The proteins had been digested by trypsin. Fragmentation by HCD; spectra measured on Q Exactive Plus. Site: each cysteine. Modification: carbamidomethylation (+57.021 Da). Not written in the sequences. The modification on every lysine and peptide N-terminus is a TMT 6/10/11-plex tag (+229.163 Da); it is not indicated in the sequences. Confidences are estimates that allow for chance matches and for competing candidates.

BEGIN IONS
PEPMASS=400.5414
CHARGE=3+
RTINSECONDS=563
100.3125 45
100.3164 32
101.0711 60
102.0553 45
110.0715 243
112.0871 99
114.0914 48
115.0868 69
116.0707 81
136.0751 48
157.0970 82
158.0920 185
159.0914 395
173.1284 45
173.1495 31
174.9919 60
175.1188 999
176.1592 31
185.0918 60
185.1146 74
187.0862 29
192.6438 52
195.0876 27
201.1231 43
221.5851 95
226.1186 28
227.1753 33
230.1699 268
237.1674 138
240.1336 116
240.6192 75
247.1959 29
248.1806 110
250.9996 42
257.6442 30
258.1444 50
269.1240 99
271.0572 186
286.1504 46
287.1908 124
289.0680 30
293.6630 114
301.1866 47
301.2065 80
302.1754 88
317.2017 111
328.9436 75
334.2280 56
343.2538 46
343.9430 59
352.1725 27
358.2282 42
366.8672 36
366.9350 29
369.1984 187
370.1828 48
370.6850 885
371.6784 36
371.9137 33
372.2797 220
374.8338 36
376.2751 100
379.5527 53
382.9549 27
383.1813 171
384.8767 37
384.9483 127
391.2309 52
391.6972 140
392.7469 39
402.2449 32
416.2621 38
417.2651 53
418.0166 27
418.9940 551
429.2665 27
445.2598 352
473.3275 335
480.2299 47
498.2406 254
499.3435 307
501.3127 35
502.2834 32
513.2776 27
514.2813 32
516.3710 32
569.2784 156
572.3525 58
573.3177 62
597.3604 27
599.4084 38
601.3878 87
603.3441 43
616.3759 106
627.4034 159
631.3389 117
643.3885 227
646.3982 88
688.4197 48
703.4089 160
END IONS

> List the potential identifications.
SQWAEGHR
Chance of being right: 0.99

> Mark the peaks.
Imm-Q 101.07; Imm-E 102.06; Imm-H 110.07; Imm-R-NH3 112.09; y1-NH3 158.09; Imm-W 159.09; y1 175.12; whole tag 230.17; y4-H2O^2+ 240.62; b1 317.20; y3-NH3 352.17; y3 369.20; a2 417.27; b2 445.26; y4-H2O 480.23; y4 498.24; y5 569.28; a3 603.34; b3 631.34

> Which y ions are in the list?
y1, y3, y4 and y5.